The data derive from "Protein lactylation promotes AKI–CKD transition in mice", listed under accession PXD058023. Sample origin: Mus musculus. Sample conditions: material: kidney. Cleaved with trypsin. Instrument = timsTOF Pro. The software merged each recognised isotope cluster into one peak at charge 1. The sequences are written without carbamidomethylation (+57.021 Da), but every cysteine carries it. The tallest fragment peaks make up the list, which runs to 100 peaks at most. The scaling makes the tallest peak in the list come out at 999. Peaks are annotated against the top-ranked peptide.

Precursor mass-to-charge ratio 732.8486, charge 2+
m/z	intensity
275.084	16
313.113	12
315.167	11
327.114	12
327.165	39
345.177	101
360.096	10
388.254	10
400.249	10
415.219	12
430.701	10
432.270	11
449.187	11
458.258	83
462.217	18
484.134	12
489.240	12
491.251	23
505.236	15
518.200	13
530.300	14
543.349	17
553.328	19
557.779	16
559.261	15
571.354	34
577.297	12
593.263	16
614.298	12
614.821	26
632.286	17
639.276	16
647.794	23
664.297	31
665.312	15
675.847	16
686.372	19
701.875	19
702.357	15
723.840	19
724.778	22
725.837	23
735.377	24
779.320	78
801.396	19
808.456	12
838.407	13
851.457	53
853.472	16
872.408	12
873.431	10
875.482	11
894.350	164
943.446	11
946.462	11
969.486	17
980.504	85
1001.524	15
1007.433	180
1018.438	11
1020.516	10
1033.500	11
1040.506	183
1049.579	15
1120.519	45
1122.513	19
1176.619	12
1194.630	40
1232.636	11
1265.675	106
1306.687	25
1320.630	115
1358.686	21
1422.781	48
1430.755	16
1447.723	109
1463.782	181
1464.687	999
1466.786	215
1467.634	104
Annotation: 462.217 -> y(4), 593.263 -> y(5) +M, 664.297 -> y(6) +A, 779.320 -> y(7) +D, 894.350 -> y(8) +D, 1007.433 -> y(9) +L, 1120.519 -> y(10) +L, 1320.630 -> y(11) +K(lac), 345.177 -> b(3) +GSK(lac), 458.258 -> b(4) +L, 571.354 -> b(5) +L, 686.372 -> b(6) +D, 801.396 -> b(7) +D, 315.167 -> y(3)-H2O, 327.165 -> b(3)-H2O, 553.328 -> b(5)-H2O, 543.349 -> a(5), 723.840 -> p-H2O(2+), 1464.687 -> p
Peptide: GSK(lac)LLDDAMEADK
Certainty: strong
Runners-up: nothing close
Calculated monoisotopic mass: 1463.6814 Da | Backbone bonds with an ion: 8 of 12 | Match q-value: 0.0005 | Source protein: Glyoxalase domain-containing protein 4 (Glod4, Q9CPV4) | Protein's organism: Mus musculus | Order not shown by the fragments: G1-S2, E10-K13